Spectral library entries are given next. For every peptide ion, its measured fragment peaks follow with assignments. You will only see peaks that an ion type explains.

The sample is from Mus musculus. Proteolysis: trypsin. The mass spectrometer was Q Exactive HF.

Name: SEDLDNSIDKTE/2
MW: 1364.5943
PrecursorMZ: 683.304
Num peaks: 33
102.055 9 immonium E
130.050 10 y1-H2O
148.060 27 y1
183.113 9 internal SI-H2O
189.087 95 a2
199.072 4 b2-H2O
201.124 41 internal SI
202.081 6 internal NS
217.082 94 b2
227.066 8 internal ED-H2O
229.119 18 internal DL
230.077 10 internal DN
231.098 8 y2-H2O
244.129 39 internal DK
245.077 9 internal ED
249.108 21 y2
299.099 18 internal DNS-H2O
314.099 12 b3-H2O
315.165 11 internal NSI
317.108 13 internal DNS
332.109 100 b3
344.146 8 internal DLD
345.179 4 internal DKT
377.202 20 y3
430.194 5 internal LDNS
458.261 4 internal IDKT
474.218 5 y4-H2O
492.232 26 y4
605.311 5 y5
692.350 5 y6
806.396 5 y7
903.406 4 y8-H2O
921.423 6 y8
Certainty: almost certain

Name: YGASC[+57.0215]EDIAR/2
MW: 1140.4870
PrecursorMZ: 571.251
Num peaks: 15
133.043 14 immonium C(cam)
136.076 100 immonium Y
175.119 19 y1
193.098 13 a2
198.087 12 internal GAS-H2O
216.098 12 internal GAS
221.092 48 b2
246.156 10 y2
359.240 33 y3
474.269 22 y4
603.311 26 y5
763.339 31 y6
850.378 36 y7
921.411 17 y8
978.428 51 y9
Certainty: almost certain

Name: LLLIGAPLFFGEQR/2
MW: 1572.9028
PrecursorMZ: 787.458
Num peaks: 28
101.071 2 immonium Q
120.081 12 immonium F
143.118 3 internal IG-CO
158.092 2 y1-NH3
171.113 6 internal IG
175.119 8 y1
183.150 10 internal PL-CO
199.180 75 a2
211.145 11 internal PL
227.175 88 b2
242.150 21 internal IGA
258.108 3 internal EQ
284.196 12 internal LIG
286.151 2 y2-NH3
303.176 14 y2
340.259 15 b3
355.234 18 internal LIGA
358.211 6 internal PLF
489.241 4 y4
636.307 9 y5
783.373 15 y6
896.461 4 y7
976.484 5 y8-NH3
993.515 100 y8
1064.539 8 y9
1104.547 3 y10-NH3
1121.577 96 y10
1234.651 13 y11
Certainty: almost certain

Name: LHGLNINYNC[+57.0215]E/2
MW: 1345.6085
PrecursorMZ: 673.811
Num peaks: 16
102.056 15 immonium E
110.072 37 immonium H
130.050 21 y1-H2O
133.043 26 immonium C(cam)
136.076 100 immonium Y
148.061 70 y1
223.156 7 a2
251.151 53 b2
290.081 30 y2-H2O
308.092 38 y2
308.171 43 b3
421.256 8 b4
518.277 7 b5-NH3
535.297 46 b5
648.384 16 b6
762.426 24 b7
Certainty: almost certain